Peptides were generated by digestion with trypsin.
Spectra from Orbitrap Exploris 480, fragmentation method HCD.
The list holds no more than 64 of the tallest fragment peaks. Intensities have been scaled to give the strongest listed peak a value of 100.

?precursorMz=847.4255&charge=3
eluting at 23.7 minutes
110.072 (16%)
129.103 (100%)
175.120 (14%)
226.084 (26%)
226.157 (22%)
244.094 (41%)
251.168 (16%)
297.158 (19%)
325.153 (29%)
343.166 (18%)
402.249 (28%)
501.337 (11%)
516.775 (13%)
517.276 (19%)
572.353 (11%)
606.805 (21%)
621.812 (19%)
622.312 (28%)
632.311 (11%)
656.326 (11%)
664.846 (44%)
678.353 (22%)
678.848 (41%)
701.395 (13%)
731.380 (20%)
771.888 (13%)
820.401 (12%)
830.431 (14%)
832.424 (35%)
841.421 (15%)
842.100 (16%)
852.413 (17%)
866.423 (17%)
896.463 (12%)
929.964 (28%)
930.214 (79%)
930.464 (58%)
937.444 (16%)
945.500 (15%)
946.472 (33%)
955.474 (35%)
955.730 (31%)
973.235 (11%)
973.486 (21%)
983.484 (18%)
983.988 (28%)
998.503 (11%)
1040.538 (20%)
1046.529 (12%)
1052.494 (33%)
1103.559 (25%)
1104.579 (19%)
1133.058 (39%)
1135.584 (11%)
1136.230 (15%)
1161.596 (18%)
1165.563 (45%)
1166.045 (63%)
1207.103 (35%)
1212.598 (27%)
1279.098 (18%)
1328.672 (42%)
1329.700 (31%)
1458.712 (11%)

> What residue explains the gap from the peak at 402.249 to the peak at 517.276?
The two peaks differ by 115.027; this matches aspartate (D), residue mass 115.027.

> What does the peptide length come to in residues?
It contains 22 residues.

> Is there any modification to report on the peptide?
Nope.

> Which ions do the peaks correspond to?
175.120 [y1 +R], 402.249 [y4 +GAV], 517.276 [y5 +D], 632.311 [y6 +D], 731.380 [y7 +V], 832.424 [y8 +T], 945.500 [y9 +L], 1046.529 [y10 +T], 1103.559 [y11 +G], 1328.672 [y13 +PQ], 664.846 [y13^2+], 866.423 [y16^2+ +HHE], 983.484 [y18^2+ +AY], 1133.058 [y20^2+ +WL], 1212.598 [b9], 606.805 [b9^2+], 656.326 [y13-17^2+], 896.463 [b15-18^2+], 946.472 [b16-17^2+], 841.421 [p-18^3+], 244.094 [int(DGA)], 110.072 [imm. H], 983.988 [y18^2+ isotope]

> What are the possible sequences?
KFWLAYHHEPQGTLTVDDGAVR
Chance of being right: 0.90
Not ruled out: none found